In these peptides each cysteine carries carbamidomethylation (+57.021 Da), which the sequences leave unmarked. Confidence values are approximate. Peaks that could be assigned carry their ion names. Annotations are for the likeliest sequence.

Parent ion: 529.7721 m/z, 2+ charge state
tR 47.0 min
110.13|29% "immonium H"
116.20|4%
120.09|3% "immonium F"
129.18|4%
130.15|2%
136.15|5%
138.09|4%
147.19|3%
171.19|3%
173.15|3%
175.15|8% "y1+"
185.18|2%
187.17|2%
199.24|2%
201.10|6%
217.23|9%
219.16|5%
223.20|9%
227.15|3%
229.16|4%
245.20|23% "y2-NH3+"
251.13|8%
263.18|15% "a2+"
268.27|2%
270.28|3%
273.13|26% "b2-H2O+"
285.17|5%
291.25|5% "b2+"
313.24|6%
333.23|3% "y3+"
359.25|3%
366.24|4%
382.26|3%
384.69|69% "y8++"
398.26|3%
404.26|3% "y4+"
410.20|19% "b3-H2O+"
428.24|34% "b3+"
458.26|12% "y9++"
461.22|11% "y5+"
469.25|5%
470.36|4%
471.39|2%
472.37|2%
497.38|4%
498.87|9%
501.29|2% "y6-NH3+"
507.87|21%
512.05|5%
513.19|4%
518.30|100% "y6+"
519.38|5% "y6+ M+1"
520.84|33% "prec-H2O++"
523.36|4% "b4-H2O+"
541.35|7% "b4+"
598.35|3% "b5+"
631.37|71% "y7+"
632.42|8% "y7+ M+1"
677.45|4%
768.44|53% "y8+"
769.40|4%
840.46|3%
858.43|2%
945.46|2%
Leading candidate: (+42.01)-TFHIGGAASR (confidence 80%)
Neutral mass: 1057.530 Da

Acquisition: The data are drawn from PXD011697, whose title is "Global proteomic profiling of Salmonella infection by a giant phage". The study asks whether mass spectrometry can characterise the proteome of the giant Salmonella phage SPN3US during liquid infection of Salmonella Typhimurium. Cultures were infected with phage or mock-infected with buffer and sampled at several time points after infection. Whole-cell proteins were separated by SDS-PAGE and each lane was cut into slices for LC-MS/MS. Experimental condition: organism: Salmonella enterica serovar Typhimurium; material: cells; medium: M9CA medium with glucose. The protease here was trypsin. MS used: Orbitrap Fusion Lumos. Fragment masses are of low resolution, good to about 0.5 m/z.